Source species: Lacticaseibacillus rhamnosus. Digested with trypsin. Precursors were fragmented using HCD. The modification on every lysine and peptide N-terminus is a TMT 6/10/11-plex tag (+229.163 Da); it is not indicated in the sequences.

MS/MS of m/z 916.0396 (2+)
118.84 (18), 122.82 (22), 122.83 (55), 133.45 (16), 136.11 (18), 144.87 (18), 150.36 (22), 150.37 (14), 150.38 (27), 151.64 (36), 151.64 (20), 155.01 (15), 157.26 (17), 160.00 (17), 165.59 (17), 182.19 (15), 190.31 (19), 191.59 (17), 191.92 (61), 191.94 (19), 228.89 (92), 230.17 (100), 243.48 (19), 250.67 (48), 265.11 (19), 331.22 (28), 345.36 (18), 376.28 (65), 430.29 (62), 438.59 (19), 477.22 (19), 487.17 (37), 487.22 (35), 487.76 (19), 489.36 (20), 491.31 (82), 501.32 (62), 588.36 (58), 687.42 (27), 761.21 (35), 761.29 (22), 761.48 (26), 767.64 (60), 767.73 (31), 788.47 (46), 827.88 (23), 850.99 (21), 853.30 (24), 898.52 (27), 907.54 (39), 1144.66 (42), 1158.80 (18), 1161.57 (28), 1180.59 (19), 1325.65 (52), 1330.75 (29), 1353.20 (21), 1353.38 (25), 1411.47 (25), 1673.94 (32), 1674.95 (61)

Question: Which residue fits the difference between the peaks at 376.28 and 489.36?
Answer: For a gap of 113.08, the match is leucine or isoleucine (L/I), with residue mass 113.08.

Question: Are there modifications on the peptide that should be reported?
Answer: Modifications to report: none.

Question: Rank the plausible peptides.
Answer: TVASVTQPGGSQIK
Match confidence: 0.99

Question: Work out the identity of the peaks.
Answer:
* 230.17 = intact tag
* 331.22 = b1+
* 376.28 = y1+
* 430.29 = b2+
* 489.36 = y2+
* 501.32 = b3+
* 588.36 = b4+
* 687.42 = b5+
* 761.48 = y5+
* 788.47 = b6+
* 898.52 = b7-H2O+
* 1144.66 = y9+
* 1330.75 = y11+

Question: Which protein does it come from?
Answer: MMPL family transporter (CYJ91_06095, A0AAP8LWB7), residues 450 to 463; number of other genes with the same peptide: 1.

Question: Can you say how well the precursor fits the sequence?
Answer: Calculated m/z: 916.0381; error: +1.6 ppm.

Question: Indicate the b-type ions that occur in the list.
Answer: b1, b2, b3, b4, b5 and b6.

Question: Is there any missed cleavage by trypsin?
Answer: None present.